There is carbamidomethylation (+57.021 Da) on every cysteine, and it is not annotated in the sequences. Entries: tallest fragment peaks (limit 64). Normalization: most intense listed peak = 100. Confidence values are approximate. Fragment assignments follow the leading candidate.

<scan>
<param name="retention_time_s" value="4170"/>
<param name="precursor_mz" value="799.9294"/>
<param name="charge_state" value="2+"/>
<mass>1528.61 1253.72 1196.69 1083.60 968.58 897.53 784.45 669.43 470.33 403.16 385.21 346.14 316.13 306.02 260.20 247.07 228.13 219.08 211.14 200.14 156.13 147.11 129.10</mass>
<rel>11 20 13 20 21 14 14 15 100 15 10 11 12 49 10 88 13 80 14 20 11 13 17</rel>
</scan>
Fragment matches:
| m/z | ion |
|---|---|
| 129.10 | y1-H2O |
| 147.11 | y1 |
| 211.14 | internal-PL |
| 219.08 | a2 |
| 247.07 | b2 |
| 260.20 | y2 |
| 346.14 | b3 |
| 385.21 | internal-VGLD |
| 403.16 | b4 |
| 470.33 | y4 |
| 669.43 | y6 |
| 784.45 | y7 |
| 897.53 | y8 |
| 968.58 | y9 |
| 1083.60 | y10 |
| 1196.69 | y11 |
| 1253.72 | y12 |
ID: DMVGLDALDAQPLLK
Reliability: 0.99
Close rivals: nothing close
Modifications: none; Calculated mass: 1597.8385 Da; Mass error: +3.6 ppm; Backbone bonds with an ion: 11 of 14; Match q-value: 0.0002; Protein's organism: Homo sapiens; Order not fixed by the main ion series: D1-M2, A10-Q11, P12-L13

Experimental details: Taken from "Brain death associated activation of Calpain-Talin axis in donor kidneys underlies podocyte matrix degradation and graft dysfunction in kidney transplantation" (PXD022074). Source organism: Homo sapiens. The peptides come from proteins digested with trypsin. MS used: Q Exactive HF.